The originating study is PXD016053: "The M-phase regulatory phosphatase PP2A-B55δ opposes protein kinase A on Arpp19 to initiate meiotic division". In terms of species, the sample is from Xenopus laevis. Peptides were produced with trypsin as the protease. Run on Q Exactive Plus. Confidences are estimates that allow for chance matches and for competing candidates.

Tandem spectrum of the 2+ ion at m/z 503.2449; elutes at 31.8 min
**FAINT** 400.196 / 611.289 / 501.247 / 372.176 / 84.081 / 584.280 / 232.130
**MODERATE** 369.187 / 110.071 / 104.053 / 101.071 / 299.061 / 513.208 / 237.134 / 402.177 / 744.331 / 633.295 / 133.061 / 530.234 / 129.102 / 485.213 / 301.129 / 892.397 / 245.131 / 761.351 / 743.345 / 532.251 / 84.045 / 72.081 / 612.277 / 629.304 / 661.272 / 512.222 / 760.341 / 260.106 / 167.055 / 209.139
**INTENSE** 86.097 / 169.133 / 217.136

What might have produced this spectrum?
{"IMQTYHVN": "near certain, 99%"}

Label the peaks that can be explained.
86.097 [Imm-L/I]; 217.136 [a(2)]; 369.187 [y(3)]; 110.071 [Imm-H]; 104.053 [Imm-M]; 101.071 [Imm-Q]; 237.134 [int HV]; 402.177 [int TYH]; 744.331 [y(6)-NH3]; 633.295 [y(5)]; 133.061 [y(1)]; 530.234 [int QTYH]; 301.129 [int YH]; 892.397 [y(7)]; 245.131 [b(2)]; 761.351 [y(6)]; 743.345 [y(6)-H2O]; 532.251 [y(4)]; 84.045 [Imm-Q-NH3]; 72.081 [Imm-V]; 260.106 [int MQ]; 209.139 [int HV-CO]; 400.196 [int YHV]; 501.247 [int TYHV]; 372.176 [y(6)-H2O^2+]; 232.130 [y(2)]

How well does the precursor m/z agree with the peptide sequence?
The m/z calculates to 503.2448, so the error is +0.3 ppm.